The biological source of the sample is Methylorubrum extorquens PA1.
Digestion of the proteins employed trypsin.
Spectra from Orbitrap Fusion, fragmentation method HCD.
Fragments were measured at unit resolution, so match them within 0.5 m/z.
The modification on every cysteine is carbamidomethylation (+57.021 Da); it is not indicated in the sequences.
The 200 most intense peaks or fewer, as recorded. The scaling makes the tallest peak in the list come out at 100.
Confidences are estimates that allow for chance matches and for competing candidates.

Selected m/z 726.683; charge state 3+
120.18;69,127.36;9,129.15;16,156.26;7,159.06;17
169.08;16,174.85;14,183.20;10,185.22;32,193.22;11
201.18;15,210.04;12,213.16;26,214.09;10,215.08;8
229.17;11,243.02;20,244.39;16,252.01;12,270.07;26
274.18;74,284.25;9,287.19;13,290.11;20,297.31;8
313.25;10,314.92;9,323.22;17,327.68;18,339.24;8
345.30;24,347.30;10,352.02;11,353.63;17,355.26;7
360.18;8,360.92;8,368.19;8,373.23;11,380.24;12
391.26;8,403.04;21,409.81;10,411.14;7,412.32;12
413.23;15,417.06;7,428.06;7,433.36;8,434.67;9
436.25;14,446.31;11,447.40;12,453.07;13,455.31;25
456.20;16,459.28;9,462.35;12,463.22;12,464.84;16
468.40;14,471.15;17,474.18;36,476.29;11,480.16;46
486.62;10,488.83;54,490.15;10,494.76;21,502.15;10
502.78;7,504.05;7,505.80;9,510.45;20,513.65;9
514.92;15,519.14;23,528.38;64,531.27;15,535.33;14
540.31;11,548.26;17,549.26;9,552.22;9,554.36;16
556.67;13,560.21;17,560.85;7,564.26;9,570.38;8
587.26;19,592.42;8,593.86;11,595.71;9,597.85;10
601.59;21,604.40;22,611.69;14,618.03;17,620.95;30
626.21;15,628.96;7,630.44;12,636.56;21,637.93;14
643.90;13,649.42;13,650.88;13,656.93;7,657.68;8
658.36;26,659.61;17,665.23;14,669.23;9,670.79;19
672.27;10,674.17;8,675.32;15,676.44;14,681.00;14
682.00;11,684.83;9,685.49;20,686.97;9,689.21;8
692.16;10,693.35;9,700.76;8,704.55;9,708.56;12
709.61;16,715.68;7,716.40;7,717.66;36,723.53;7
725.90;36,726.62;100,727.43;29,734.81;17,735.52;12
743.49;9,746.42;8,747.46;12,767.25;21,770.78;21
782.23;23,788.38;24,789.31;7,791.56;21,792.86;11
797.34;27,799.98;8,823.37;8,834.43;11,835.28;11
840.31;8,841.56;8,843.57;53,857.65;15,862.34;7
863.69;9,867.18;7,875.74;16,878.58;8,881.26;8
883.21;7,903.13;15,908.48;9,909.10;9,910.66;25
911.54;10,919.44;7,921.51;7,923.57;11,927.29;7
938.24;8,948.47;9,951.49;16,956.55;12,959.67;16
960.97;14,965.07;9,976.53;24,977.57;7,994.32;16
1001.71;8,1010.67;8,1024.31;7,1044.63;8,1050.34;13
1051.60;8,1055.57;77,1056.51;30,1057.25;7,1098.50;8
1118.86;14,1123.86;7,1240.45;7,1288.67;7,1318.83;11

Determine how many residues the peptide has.
The peptide is 21 residues long.

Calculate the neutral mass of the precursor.
Evaluating 3 × (m/z − 1.00728) gives 2177.027 Da.

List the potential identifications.
  QHGAINLGQGFPDGQGPDDVR [high]

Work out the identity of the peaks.
| m/z | ion |
|---|---|
| 120.18 | imm. F |
| 274.18 | y2 |
| 323.22 | b3 |
| 488.83 | b10++ |
| 528.38 | y10++ |
| 630.44 | y12++ |
| 658.36 | y6 |
| 791.56 | b8 |
| 843.57 | y8 |
| 919.44 | b9 |
| 976.53 | b10 |
| 977.57 | b10 isotope |
| 1055.57 | y10 |
| 1056.51 | y10 isotope |

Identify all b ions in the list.
b3, b8, b9 and b10.

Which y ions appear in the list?
y2, y6, y8, y10 and y12.